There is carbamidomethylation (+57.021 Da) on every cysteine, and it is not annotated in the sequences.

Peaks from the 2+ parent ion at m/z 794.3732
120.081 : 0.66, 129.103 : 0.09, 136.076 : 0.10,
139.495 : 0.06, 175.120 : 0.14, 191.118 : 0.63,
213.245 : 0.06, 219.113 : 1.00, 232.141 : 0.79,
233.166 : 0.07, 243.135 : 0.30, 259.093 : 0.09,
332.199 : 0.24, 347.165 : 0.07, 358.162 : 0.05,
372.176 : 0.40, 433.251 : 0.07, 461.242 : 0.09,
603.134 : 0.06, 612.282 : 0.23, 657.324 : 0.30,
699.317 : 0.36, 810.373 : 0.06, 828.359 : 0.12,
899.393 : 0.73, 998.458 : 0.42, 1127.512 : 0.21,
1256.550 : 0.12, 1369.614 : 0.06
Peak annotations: y1 +R 175.120, y2 +G 232.141, y3 +D 347.165, y6 +GAH 612.282, y7 +S 699.317, y8 +E 828.359, y9 +A 899.393, y10 +V 998.458, y11 +E 1127.512, y12 +E 1256.550, y13 +L 1369.614, b2 +AF 219.113, b3 +L 332.199, b4 +E 461.242, a2 191.118, internal-LE 243.135, internal-EE 259.093, internal-EEV 358.162, internal-LEE 372.176, F immonium 120.081
Peptide call: AFLEEVAESGAHDGR (confidence 99%)
Modifications: none | Error: -0.4 ppm | Bond coverage: 11 of 14 | Protein: tRNA ligase (SMACR_07337, A0A8S8ZJL0) | Protein positions: 405-419 | Neutral mass: 1586.732 Da | Stretches of unproven order: A1-F2, G10-H12

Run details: Taxonomy: Sordaria macrospora. The proteins underwent trypsin digestion. Instrument: Q Exactive HF. Multiply charged fragments may be listed at their singly charged m/z, since the data were charge-deconvoluted.